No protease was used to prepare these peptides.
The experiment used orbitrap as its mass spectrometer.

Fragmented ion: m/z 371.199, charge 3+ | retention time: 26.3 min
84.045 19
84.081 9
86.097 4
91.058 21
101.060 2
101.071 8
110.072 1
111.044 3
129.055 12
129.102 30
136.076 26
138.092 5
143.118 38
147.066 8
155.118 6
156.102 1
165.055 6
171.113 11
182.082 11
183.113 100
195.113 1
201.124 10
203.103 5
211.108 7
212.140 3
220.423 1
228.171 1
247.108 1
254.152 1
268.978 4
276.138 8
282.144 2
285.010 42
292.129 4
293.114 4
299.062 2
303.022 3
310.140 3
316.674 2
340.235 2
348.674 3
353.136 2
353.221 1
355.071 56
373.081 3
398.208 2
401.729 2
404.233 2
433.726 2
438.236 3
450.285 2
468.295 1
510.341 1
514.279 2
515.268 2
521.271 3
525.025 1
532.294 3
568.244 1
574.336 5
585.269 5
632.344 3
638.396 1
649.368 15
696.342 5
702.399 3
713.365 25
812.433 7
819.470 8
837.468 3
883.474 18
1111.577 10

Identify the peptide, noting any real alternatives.
EVAVKM[+15.9949]KQY
Match probability: 99%

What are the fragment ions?
182.082 -> y1, 310.140 -> y2, 438.236 -> y3, 585.269 -> y4, 713.365 -> y5, 812.433 -> y6, 883.474 -> y7, 401.729 -> b7²⁺, 292.129 -> y2-H2O, 293.114 -> y2-NH3, 521.271 -> y4-CH4SO, 568.244 -> y4-NH3, 649.368 -> y5-CH4SO, 696.342 -> y5-NH3, 348.674 -> y5-NH3²⁺, 398.208 -> y6-NH3²⁺, 819.470 -> y7-CH4SO, 433.726 -> y7-NH3²⁺, 211.108 -> b2-H2O, 282.144 -> b3-H2O, 201.124 -> a2, 1111.577 -> precursor, 404.233 -> internal KM[+15.9949]K, 532.294 -> internal KM[+15.9949]KQ, 84.045 -> imm E-H2O, 84.081 -> imm K-NH3, 101.071 -> imm Q, 136.076 -> imm Y

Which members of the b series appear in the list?
b7.

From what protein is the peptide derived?
DNA-dependent protein kinase catalytic subunit (PRKDC, P78527), residues 713 to 721.

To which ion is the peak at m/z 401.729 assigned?
Assignment for m/z 401.729: b7²⁺, i.e. the first 7 residues (EVAVKMK), charge 2+.

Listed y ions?
y1, y2, y3, y4, y5, y6 and y7.